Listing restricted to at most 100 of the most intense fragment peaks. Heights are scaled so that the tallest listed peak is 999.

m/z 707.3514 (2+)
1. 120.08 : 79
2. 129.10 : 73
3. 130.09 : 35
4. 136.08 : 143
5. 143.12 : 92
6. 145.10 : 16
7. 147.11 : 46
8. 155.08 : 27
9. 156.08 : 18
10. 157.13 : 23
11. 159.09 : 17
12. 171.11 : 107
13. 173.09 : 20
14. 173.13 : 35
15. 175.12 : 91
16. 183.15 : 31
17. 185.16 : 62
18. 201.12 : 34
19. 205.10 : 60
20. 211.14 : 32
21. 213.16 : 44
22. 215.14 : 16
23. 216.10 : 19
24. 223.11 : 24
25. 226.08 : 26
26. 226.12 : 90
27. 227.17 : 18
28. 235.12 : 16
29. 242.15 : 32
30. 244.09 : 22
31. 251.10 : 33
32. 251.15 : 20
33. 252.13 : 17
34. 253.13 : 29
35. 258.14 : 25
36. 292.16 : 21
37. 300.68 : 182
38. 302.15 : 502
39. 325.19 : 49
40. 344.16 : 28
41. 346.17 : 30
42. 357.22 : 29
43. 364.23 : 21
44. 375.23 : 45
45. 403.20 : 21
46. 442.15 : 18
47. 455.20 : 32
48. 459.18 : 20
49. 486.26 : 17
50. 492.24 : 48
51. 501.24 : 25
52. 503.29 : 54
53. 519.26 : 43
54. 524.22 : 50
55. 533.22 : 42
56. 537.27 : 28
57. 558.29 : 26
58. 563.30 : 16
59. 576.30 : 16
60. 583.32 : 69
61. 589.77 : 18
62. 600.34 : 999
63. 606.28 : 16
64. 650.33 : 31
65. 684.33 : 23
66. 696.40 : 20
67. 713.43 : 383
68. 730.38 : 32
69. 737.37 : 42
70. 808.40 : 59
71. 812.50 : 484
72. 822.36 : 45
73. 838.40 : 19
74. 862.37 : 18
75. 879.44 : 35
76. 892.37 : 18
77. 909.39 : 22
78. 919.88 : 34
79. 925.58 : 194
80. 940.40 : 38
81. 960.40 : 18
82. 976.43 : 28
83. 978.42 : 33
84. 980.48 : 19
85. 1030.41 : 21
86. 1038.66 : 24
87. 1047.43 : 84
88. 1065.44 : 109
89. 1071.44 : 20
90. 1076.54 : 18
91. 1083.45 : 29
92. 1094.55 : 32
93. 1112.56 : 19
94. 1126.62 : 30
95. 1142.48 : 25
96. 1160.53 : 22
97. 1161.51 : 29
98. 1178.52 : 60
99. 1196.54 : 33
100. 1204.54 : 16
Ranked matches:
1. LPYTTPGPPSTPW (prob. 0.99)
Chemical formula: C68H96N14O19
Monoisotopic mass: 1412.6976 Da
Error: -6.6 ppm
Cleavages seen: 6 of 12
Species: Mus musculus
Observed mass: 1412.688 Da
Cleavage: one end was not made by the enzyme
Peak assignments:
m/z 136.08: Y immonium
m/z 159.09: W immonium
m/z 183.15: a2
m/z 205.10: y1
m/z 211.14: b2
m/z 302.15: y2
m/z 403.20: y3
m/z 558.29: b5-H2O
m/z 576.30: b5
m/z 684.33: y6
m/z 730.38: b7
m/z 838.40: y8
m/z 1094.55: b11-H2O
m/z 1112.56: b11

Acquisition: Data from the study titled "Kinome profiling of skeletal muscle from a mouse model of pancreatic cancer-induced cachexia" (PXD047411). organism=Mus musculus. Sample details: strain: C57BL/6J; material: quadriceps muscle; extract: multiplexed kinase inhibitor bead enrichment. Digestion protease: trypsin. The fragmentation method was HCD, and the measurements were made on Q Exactive HF.